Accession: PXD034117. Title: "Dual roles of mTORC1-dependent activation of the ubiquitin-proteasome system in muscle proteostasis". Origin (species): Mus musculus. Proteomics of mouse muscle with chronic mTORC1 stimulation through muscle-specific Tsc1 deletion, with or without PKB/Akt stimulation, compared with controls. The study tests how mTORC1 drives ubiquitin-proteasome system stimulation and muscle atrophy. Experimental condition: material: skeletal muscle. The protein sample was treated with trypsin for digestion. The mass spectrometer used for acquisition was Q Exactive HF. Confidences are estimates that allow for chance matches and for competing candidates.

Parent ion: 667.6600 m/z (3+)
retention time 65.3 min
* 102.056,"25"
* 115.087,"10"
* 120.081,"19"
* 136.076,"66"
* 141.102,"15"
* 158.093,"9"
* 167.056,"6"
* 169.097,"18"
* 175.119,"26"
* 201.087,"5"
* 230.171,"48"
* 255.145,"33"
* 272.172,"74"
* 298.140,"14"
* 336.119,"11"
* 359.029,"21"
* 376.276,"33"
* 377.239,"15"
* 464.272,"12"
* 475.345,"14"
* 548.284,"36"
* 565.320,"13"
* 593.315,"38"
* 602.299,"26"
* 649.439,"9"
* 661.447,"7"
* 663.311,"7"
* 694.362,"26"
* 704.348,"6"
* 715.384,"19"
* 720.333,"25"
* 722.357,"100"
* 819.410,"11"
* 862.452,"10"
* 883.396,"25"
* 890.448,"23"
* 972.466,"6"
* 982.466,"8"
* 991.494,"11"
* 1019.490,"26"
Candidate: (tmt)-FSEEPAEVYGDFEPR, probability 90%
Elemental formula: C88[13C]4H130N19[15N]O30
Monoisotopic mass: 1999.9366 Da
Error: +10.8 ppm
Explained intensity: 83%
Cleavages seen: 13 of 14
Order taken from the database: F12-E13
Fragment assignments: 175.119 y(1); 272.172 y(2); 548.284 y(4); 663.311 y(5); 720.333 y(6); 883.396 y(7); 982.466 y(8); 377.239 b(1); 464.272 b(2); 593.315 b(3); 722.357 b(4); 819.410 b(5); 890.448 b(6); 1019.490 b(7); 158.093 y(1)-NH3; 255.145 y(2)-NH3; 704.348 b(4)-H2O; 565.320 a(3); 694.362 a(4); 862.452 a(6); 991.494 a(7); 141.102 internal PA-CO; 169.097 internal PA; 201.087 internal AE; 298.140 internal EPA; 336.119 internal YGD; 102.056 imm. E; 120.081 imm. F; 136.076 imm. Y; 230.171 whole tag